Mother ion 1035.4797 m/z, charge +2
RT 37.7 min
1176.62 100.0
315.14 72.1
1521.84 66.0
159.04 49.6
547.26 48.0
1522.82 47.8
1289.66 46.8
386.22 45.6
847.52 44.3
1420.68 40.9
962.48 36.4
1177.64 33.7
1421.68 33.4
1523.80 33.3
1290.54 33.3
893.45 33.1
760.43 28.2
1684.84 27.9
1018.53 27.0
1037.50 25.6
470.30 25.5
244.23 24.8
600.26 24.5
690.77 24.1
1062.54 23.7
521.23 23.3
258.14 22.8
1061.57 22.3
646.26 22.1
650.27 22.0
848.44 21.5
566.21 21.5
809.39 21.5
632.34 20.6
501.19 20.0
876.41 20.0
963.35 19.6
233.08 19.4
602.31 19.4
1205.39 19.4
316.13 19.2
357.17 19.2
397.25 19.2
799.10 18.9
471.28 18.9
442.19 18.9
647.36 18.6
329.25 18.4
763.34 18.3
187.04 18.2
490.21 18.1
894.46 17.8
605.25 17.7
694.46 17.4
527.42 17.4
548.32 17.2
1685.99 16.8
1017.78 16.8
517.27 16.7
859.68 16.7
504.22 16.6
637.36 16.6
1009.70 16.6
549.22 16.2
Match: GAWAYTMIDVDSNVGEDVK (99%)
Modified residues: none
Chemical formula: C90H136N22O32S
Theoretical neutral mass: 2068.9412 Da
Precursor error: +1.8 ppm
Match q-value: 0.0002
Order taken from the database: G1-W3, E16-K19
Assigned peaks: 159.04 -> W immonium | 315.14 -> b3 | 386.22 -> b4 | 490.21 -> y4 | 521.23 -> a5 | 547.26 -> y5 | 548.32 -> y5 M+1 | 632.34 -> b6-H2O | 646.26 -> y6 | 650.27 -> b6 | 760.43 -> y7 | 763.34 -> b7-H2O | 847.52 -> y8 | 848.44 -> y8 M+1 | 876.41 -> b8-H2O | 894.46 -> b8 | 962.48 -> y9 | 963.35 -> y9 M+1 | 1061.57 -> y10 | 1176.62 -> y11 | 1177.64 -> y11 M+1 | 1289.66 -> y12 | 1290.54 -> y12 M+1 | 1420.68 -> y13 | 1421.68 -> y13 M+1 | 1521.84 -> y14 | 1522.82 -> y14 M+1 | 1684.84 -> y15 | 1685.99 -> y15 M+1

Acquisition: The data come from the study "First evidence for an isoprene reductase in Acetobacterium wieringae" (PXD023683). Proteolytic enzyme: trypsin. The measurements used Orbitrap Fusion Lumos as the mass spectrometer and HCD for fragmentation. Fragment masses are of low resolution, good to about 0.5 m/z.